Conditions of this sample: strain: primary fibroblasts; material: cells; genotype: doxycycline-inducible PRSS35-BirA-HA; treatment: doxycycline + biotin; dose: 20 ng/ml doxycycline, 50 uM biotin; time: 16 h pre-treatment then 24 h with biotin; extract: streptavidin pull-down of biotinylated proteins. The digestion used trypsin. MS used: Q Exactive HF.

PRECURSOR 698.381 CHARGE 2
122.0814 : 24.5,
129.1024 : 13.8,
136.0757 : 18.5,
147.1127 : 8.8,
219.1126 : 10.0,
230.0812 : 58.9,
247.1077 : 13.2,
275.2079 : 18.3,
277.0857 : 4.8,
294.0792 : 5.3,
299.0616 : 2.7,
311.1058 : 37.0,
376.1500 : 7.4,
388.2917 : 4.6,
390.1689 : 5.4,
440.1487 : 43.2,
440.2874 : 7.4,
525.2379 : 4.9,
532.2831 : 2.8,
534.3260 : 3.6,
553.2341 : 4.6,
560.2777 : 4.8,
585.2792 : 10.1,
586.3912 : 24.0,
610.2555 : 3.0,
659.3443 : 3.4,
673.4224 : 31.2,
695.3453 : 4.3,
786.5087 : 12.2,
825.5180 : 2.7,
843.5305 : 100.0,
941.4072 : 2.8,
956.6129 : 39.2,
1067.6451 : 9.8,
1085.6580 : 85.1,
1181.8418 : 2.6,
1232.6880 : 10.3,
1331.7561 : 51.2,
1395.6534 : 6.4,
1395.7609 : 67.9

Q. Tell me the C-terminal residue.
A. Lysine, K.

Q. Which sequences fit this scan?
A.
1) YM[Oxidation]ELGISPTIKK (prob. 99%)

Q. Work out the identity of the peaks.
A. 129.1024 (y(1)-18) | 136.0757 (Y immonium) | 147.1127 (y(1)) | 247.1077 (b(2)-64) | 275.2079 (y(2)) | 277.0857 (internal M[Oxidation]E) | 311.1058 (b(2)) | 376.1500 (b(3)-64) | 388.2917 (y(3)) | 390.1689 (internal M[Oxidation]EL) | 440.1487 (b(3)) | 440.2874 (internal PTIK) | 525.2379 (a(4)) | 534.3260 (y(10)-18^2) | 553.2341 (b(4)) | 586.3912 (y(5)) | 610.2555 (b(5)) | 659.3443 (b(6)-64) | 673.4224 (y(6)) | 786.5087 (y(7)) | 825.5180 (y(8)-18) | 843.5305 (y(8)) | 956.6129 (y(9)) | 1067.6451 (y(10)-18) | 1085.6580 (y(10)) | 1232.6880 (y(11)) | 1395.7609 (p)

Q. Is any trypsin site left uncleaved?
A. Missed after K11; count 1.

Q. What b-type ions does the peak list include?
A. b2, b3, b4 and b5.

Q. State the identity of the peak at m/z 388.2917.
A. m/z 388.2917: y(3), the last 3 residues (IKK), charge 1+.